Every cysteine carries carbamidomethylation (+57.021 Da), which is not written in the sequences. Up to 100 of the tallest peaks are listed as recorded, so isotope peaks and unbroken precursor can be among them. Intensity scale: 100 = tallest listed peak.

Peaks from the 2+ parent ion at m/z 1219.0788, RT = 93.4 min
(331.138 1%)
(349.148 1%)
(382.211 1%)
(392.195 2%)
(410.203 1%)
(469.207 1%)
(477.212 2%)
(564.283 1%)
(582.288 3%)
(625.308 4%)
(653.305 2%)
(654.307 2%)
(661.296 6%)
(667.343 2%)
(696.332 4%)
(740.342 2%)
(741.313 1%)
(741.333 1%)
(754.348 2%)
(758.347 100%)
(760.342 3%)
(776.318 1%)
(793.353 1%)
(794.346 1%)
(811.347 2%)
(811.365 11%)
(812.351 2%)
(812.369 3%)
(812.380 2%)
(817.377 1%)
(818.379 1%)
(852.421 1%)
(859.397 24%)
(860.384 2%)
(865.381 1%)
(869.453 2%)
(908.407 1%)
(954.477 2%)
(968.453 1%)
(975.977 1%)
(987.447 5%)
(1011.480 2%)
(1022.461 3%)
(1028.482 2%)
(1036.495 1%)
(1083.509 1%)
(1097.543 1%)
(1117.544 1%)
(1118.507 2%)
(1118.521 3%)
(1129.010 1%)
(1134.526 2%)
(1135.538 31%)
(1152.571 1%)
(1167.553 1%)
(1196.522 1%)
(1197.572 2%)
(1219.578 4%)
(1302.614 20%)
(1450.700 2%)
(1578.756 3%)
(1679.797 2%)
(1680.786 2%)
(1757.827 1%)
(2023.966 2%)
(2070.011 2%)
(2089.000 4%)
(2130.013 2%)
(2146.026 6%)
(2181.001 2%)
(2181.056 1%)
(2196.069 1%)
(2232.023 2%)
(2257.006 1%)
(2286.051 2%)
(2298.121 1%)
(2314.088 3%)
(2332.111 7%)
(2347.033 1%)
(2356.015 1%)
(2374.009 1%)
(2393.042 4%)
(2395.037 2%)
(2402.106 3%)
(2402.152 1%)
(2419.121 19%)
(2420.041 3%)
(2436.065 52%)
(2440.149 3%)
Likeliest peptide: TYGFLNDPNLPAFQTPPSQGWS
Probability correct: 0.99
Source protein: Capsid and scaffold protein (A0A6M4B771)
Protein positions: 207-228
Termini: one end was not made by the enzyme
Order taken from the database: T1-F4, P11-A12, P17-S18
Fragment ions: y3+ (349.15), y4+ (477.21), y6+ (661.30), y7+ (758.35), y8+ (859.40), y9+ (987.45), y10+ (1134.53), y12+ (1302.61), b4+ (469.21), b5+ (582.29), b6+ (696.33), b7+ (811.37), b8+ (908.41), b9+ (1022.46), b10+ (1135.54), b13+ (1450.70), b14+ (1578.76), b15+ (1679.80), b19+ (2089.00), b20+ (2146.03), b21+ (2332.11), y3-H2O+ (331.14), y7-H2O+ (740.34), y7-NH3+ (741.31), b5-H2O+ (564.28), b7-H2O+ (793.35), b7-NH3+ (794.35), b10-H2O+ (1117.54), b10-NH3+ (1118.52), b21-H2O+ (2314.09), PPSQ internal (410.20), PPSQGW internal (653.31), PPSQGW internal M+1 (654.31), b7+ M+1 (812.37), b15+ M+1 (1680.79)

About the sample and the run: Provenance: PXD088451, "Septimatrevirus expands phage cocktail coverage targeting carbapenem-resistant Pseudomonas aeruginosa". Digestion protease: trypsin. Measured on timsTOF HT.